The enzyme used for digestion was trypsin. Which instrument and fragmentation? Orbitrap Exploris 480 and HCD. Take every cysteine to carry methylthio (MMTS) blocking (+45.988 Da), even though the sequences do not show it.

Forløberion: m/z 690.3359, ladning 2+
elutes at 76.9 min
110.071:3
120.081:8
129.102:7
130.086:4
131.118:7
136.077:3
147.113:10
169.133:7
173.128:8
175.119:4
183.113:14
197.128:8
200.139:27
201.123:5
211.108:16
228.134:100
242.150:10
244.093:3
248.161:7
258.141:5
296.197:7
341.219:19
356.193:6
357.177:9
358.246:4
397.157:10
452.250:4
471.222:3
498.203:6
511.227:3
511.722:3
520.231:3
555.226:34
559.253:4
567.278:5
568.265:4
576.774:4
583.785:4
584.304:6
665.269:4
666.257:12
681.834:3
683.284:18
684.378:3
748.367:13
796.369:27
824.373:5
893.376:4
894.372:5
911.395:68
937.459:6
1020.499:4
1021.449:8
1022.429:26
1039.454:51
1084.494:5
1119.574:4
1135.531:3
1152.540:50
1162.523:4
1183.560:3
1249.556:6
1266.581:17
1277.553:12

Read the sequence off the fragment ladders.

The precursor, m/z 690.3359 with charge state 2+, has neutral mass 1378.657 Da.

y ladder as read from the C-terminus, with water plus a proton (19.018) as the base:
y1 147.113: +128.095 = K
y2 248.161: +101.048 = T
y3 397.157: +148.996 = C(+45.99)
y4 498.203: +101.046 = T
y5 555.226: +57.023 = G
y6 683.284: +128.058 = Q
y7 796.369: +113.085 = L/I
y8 911.395: +115.026 = D
y9 1039.454: +128.059 = Q
y10 1152.540: +113.086 = L/I
y11 1266.581: +114.041 = N
Mass difference, last y ion to MH+: 113.08 = L/I

The b ladder begins at 1.007 (a proton) and is read from the N-terminus:
b2 228.134: +227.127 = perhaps A + R, or L/I + N, or Q + V (order unknown)
b3 341.219: +113.085 = L/I
b5 584.304: +243.085 = perhaps D + Q, or E + N, or G + W (order unknown)

The match is the peptide INLQDLQGTCTK. Its calculated mass is 1378.658 Da. The ladders do not distinguish L from I.

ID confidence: secure
Matched peaks:
| m/z | ion |
|---|---|
| 129.102 | y1-H2O |
| 130.086 | y1-NH3 |
| 147.113 | y1 |
| 200.139 | a2 |
| 211.108 | b2-NH3 |
| 228.134 | b2 |
| 242.150 | int(LQ) |
| 244.093 | int(QD) |
| 248.161 | y2 |
| 341.219 | b3 |
| 356.193 | int(NLQ) |
| 357.177 | int(LQD) |
| 397.157 | y3 |
| 452.250 | b4-NH3 |
| 471.222 | int(NLQD) |
| 498.203 | y4 |
| 511.227 | y9-H2O^2+ |
| 511.722 | y9-NH3^2+ |
| 520.231 | y9^2+ |
| 555.226 | y5 |
| 567.278 | b5-NH3 |
| 568.265 | y10-NH3^2+ |
| 576.774 | y10^2+ |
| 584.304 | b5 |
| 665.269 | y6-H2O |
| 666.257 | y6-NH3 |
| 683.284 | y6 |
| 796.369 | y7 |
| 894.372 | y8-NH3 |
| 911.395 | y8 |
| 1021.449 | y9-H2O |
| 1022.429 | y9-NH3 |
| 1039.454 | y9 |
| 1152.540 | y10 |
| 1249.556 | y11-NH3 |
| 1266.581 | y11 |